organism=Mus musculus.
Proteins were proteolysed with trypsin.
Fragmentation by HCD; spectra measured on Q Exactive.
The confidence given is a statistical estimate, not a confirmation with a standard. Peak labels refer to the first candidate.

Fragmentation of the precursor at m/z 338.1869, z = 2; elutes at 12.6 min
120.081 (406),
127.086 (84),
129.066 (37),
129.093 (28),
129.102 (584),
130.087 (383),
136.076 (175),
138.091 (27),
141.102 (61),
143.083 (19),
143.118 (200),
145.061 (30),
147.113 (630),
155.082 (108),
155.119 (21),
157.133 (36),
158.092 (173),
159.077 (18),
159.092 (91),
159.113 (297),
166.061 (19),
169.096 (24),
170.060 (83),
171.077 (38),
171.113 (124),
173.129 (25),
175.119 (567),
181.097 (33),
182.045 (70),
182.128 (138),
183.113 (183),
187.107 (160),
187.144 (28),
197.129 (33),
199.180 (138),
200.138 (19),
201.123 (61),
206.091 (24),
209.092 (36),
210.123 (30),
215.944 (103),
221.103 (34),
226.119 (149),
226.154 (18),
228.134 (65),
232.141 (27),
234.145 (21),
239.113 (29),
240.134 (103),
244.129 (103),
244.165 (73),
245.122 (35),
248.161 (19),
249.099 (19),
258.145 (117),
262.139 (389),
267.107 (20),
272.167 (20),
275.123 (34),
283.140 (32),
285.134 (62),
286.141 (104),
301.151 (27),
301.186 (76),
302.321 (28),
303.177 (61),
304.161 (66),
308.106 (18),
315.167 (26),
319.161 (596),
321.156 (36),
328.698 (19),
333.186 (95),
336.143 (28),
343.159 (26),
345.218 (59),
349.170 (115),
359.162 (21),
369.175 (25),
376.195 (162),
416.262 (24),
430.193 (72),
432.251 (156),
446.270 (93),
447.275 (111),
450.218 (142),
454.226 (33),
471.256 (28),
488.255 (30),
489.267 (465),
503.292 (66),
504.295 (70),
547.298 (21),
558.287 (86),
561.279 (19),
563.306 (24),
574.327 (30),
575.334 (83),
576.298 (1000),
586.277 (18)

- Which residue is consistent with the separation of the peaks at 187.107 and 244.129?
  gap=57.022; residue=glycine (G); residue mass=57.021

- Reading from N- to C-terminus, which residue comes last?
  The residue is lysine (K).

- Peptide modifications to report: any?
  No modifications to list.

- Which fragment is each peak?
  {"576.298": "y6", "147.113": "y1", "319.161": "y3", "129.102": "y1-H2O", "489.267": "y5", "262.139": "y2", "130.087": "y1-NH3", "159.113": "a2", "143.118": "internal-GL-CO", "187.107": "b2", "226.119": "b3-H2O", "171.113": "internal-GL", "258.145": "internal-SGL", "286.141": "internal-LGD", "240.134": "internal-SGL-H2O", "244.129": "b3", "558.287": "y6-H2O", "228.134": "internal-GLG", "145.061": "internal-SG", "471.256": "y5-H2O", "301.151": "y3-H2O", "315.167": "internal-SGLG", "343.159": "internal-GLGD", "169.096": "b2-H2O"}

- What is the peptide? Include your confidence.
  VSGLGDK (almost certain)

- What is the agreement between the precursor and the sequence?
  Referenced to the computed m/z of 338.1872, the error is -1.0 ppm.

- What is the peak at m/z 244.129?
  Assignment for m/z 244.129: b3, i.e. the first 3 residues (VSG), charge 1+.

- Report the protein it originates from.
  Filamin-A (Flna, Q8BTM8), residues 976 to 982.

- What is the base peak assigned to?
  The ion at m/z 576.298 is y6, corresponding to the last 6 residues (SGLGDK), charge 1+.